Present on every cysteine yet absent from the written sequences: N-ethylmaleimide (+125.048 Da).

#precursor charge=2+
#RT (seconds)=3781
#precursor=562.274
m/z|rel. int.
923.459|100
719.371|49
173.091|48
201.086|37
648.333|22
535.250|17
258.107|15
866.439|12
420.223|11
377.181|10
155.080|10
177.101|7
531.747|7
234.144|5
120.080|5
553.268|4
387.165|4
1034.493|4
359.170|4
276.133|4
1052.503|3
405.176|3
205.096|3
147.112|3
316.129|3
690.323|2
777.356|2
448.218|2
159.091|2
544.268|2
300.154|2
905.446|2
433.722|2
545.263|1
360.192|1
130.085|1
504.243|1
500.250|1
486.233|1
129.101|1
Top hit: AEGFALDWSK [confident, 99%]
PTMs: none
Chemical formula: C52H74N12O16
Monoisotopic mass: 1122.5346 Da
Backbone bonds with an ion: 9 of 9
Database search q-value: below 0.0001
Stretches of unproven order: none
Explained peaks: y8 = 923.46, y6 = 719.37, a2 = 173.09, b2 = 201.09, y5 = 648.33, y4 = 535.25, b3 = 258.11, y7 = 866.44, y3 = 420.22, a4 = 377.18, internal-GF-CO = 177.10, y2 = 234.14, F immonium = 120.08, parent-H2O++ = 553.27, b4-H2O = 387.17, y9-H2O = 1034.49, internal-GFA = 276.13, y9 = 1052.50, b4 = 405.18, internal-GF = 205.10, y1 = 147.11, W immonium = 159.09, internal-ALD = 300.15, y8-H2O = 905.45, y7++ = 433.72, y6++ = 360.19, y1-NH3 = 130.09, internal-ALDW = 486.23, y1-H2O = 129.10

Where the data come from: Organisms in this study: Yarrowia lipolytica and Rhodotorula toruloides. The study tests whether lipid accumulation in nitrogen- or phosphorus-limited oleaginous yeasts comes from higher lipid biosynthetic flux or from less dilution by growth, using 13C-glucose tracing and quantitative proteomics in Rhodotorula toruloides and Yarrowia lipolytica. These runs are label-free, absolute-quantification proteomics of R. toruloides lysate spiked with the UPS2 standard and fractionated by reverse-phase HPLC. Conditions of this sample: strain: IFO0880; material: cells; method: label-free data-dependent acquisition, Orbitrap Fusion Lumos. Enzymatic digestion was performed using trypsin. Fragmentation = HCD.